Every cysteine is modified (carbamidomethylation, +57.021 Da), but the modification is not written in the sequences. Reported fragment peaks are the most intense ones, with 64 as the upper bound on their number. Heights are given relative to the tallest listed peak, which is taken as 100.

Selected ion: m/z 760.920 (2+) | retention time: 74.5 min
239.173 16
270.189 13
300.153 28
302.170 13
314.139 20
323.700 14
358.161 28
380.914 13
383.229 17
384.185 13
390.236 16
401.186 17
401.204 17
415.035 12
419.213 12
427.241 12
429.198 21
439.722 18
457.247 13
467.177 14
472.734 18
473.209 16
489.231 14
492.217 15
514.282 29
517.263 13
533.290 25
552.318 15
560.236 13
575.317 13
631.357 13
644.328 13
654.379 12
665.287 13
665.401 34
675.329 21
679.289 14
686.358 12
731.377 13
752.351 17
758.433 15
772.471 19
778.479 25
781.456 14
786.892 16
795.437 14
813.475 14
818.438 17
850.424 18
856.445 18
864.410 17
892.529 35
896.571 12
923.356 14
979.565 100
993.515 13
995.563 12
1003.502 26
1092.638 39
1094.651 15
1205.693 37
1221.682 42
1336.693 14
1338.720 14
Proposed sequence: ALDELSNLLTYLR
Confidence: 99%
Molecular formula: C68H113N17O22; Theoretical neutral mass: 1519.8246 Da; Share of listed intensity explained: 34%; Cleavages seen: 8 of 12; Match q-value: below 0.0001
Explained peaks: 300.15 b3, 358.16 int. LDE, 401.20 a4, 429.20 b4, 552.32 y4, 665.40 y5, 778.48 y6, 856.45 b8, 892.53 y7, 979.57 y8, 1092.64 y9, 1221.68 y10, 1336.69 y11

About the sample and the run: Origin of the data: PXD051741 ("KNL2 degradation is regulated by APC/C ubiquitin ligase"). The sample is from Arabidopsis thaliana. The sample: extract: IgG bead affinity purification, in-gel tryptic digest. Digestion was done with trypsin. What were the spectra measured on? maXis.